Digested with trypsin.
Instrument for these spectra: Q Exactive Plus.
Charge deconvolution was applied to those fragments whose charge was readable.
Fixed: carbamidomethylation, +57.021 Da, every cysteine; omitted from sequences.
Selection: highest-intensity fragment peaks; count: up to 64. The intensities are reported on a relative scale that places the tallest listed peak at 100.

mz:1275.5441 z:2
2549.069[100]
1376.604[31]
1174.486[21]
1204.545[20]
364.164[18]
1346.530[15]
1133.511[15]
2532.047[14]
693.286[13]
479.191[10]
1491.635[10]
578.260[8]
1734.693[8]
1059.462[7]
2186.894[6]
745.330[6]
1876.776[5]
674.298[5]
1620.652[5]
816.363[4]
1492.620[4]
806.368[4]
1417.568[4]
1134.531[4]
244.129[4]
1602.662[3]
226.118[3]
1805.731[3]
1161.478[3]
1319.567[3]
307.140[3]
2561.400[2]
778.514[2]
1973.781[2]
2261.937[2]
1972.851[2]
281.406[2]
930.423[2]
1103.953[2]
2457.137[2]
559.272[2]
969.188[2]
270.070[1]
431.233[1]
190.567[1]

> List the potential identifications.
1. VEDKSDAANEN[Deamidated]GDAPTEIDVN[Deamidated]GCK 99%

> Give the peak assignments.
m/z 244.129: DK internal
m/z 307.140: y2
m/z 364.164: y3
m/z 479.191: y4
m/z 559.272: b5
m/z 578.260: y5
m/z 674.298: b6
m/z 693.286: y6
m/z 745.330: b7
m/z 806.368: y7
m/z 816.363: b8
m/z 930.423: b9
m/z 1059.462: b10
m/z 1103.953: y21^2+
m/z 1133.511: y10
m/z 1134.531: y10 isotope
m/z 1161.478: y22^2+
m/z 1174.486: b11
m/z 1204.545: y11
m/z 1319.567: y12
m/z 1346.530: b13
m/z 1376.604: y13
m/z 1417.568: b14
m/z 1491.635: y14
m/z 1492.620: y14 isotope
m/z 1602.662: y15-H2O
m/z 1620.652: y15
m/z 1734.693: y16
m/z 1805.731: y17
m/z 1876.776: y18
m/z 1972.851: b19
m/z 1973.781: y19-H2O
m/z 2186.894: b21